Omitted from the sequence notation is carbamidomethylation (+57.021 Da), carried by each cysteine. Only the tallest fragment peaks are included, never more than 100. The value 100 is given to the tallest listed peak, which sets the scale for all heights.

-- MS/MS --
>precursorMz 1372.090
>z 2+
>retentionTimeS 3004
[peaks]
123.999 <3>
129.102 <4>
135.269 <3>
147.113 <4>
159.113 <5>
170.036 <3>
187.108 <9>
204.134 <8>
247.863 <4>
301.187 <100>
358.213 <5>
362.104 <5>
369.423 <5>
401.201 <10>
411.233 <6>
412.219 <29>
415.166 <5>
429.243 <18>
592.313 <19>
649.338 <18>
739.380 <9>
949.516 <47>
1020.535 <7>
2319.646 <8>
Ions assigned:
147.11 → y(1)+
204.13 → y(2)+
301.19 → y(3)+
429.24 → y(4)+
592.31 → y(5)+
739.38 → y(6)+
949.52 → y(8)+
1020.54 → y(9)+
187.11 → b(2)+
401.20 → b(4)+
129.10 → y(1)-H2O+
411.23 → y(4)-H2O+
412.22 → y(4)-NH3+
159.11 → a(2)+
358.21 → int PLF
362.10 → int DMD
649.34 → int PLFYQ
Candidates:
1. SVVDMDLDDTDDGDDNAPLFYQPGK isolated at M+1 | 0.85
2. other | 0.15
Theoretical neutral mass: 2741.1650 Da | Share of listed intensity explained: 91% | Residues the ladder does not order: S1-V2, V3-D4, M5-N16, P18-L19

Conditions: This one is from Homo sapiens. The digestion used trypsin. Fragmentation mode: HCD.